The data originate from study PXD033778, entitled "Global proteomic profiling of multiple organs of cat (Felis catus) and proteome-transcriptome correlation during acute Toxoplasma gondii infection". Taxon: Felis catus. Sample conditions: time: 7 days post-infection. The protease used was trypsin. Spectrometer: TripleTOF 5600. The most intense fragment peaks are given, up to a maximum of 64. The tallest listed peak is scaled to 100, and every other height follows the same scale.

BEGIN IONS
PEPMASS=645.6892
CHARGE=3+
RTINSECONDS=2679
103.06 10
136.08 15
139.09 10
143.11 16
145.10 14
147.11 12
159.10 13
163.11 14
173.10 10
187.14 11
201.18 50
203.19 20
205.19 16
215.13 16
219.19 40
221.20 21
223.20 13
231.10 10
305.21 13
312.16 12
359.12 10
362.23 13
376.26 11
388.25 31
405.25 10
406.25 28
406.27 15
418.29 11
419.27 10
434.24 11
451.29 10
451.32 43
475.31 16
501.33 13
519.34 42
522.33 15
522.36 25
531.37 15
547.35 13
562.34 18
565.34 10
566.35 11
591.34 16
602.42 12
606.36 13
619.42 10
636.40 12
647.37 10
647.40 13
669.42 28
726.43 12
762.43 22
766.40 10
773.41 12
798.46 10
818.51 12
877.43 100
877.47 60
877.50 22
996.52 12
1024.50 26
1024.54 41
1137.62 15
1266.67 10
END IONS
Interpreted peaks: {"y(1) +K[+304.2054]": 451.32, "y(2) +A": 522.36, "y(3) +F": 669.42, "y(4) +E": 798.46, "b(1) +[+304.2054]-T": 406.25, "b(2) +L": 519.34, "b(3) +Q": 647.40, "b(4) +D": 762.43, "b(5) +D": 877.47, "b(6) +F": 1024.54, "b(7) +L": 1137.62, "b(8) +E": 1266.67, "b(2)-H2O": 501.33, "a(3)": 619.42, "QDD internal": 359.12}
Rank 1: [+304.2054]-TLQDDFLEFAK[+304.2054]
Est. probability: 0.99
Intensity explained: 31% | Bond coverage: 10 of 10 | Residues whose order the peaks leave open: none